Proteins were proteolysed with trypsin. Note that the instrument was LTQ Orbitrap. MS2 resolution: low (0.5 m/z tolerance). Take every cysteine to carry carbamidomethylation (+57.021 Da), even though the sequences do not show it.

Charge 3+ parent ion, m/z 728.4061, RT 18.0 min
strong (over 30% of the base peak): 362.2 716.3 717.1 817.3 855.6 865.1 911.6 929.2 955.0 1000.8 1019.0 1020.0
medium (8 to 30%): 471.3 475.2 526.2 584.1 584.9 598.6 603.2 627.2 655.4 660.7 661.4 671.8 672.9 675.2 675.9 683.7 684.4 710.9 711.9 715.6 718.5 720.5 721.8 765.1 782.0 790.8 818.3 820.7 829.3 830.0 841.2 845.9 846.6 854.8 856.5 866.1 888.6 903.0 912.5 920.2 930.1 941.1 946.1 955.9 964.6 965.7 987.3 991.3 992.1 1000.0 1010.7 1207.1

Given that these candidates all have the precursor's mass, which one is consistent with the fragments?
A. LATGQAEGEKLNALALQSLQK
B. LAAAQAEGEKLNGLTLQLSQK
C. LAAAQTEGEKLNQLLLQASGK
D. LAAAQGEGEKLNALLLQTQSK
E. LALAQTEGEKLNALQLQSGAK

Option B.

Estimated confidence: 99%
Assignments: 362.2 y3; 475.2 y4; 526.2 b6; 603.2 y5; 627.2 b13(2+) or a7; 671.8 y12(2+); 683.7 b14(2+); 716.3 y6; 765.1 y14(2+); 782.0 b16-18(2+); 790.8 b16(2+); 817.3 y7; 818.3 y7 isotope; 829.3 y15(2+); 841.2 b9; 854.8 b17(2+); 865.1 y16(2+); 911.6 b18(2+); 929.2 y17(2+); 955.0 b19(2+); 964.6 y18(2+); 987.3 y9; 1000.0 y19(2+); 1019.0 b20(2+)